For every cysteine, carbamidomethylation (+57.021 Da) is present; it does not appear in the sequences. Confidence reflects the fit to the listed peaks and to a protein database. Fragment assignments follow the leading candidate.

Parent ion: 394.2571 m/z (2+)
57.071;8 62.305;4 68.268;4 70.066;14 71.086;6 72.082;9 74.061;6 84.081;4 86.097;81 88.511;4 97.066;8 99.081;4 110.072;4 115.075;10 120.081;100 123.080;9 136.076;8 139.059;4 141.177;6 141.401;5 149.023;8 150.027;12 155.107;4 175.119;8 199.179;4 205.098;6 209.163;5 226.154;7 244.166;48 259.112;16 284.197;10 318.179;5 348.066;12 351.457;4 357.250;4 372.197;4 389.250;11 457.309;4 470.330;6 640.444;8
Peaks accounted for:
70.066 P immonium
84.081 K-17 immonium
86.097 L/I immonium
120.081 F immonium
205.098 b2
226.154 y2-18
244.166 y2
284.197 int GLI
318.179 b3
357.250 y3
470.330 y4
640.444 y6
Shortlist:
  FGLIIPK (prob. 95%)
Mods: none; Mass error: -0.9 ppm; Share of listed intensity explained: 61%; Bonds covered: 5 of 6; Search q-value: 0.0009

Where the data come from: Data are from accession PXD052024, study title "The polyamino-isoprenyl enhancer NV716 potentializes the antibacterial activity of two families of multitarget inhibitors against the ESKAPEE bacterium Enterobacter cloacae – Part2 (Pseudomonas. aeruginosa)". organism=Pseudomonas aeruginosa BWHPSA046. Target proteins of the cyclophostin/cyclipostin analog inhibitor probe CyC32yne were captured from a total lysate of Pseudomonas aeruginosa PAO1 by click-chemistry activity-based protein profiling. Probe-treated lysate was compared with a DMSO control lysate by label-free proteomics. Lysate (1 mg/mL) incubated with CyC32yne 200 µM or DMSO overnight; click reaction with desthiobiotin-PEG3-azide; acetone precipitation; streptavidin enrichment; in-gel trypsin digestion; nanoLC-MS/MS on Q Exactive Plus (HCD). Sample conditions: strain: PAO1; material: total cell lysate; extract: streptavidin enrichment of desthiobiotin-clicked proteins. Cleaved with trypsin. The measurements were made on Q Exactive Plus. Note that fragments of known charge are reported as if singly charged.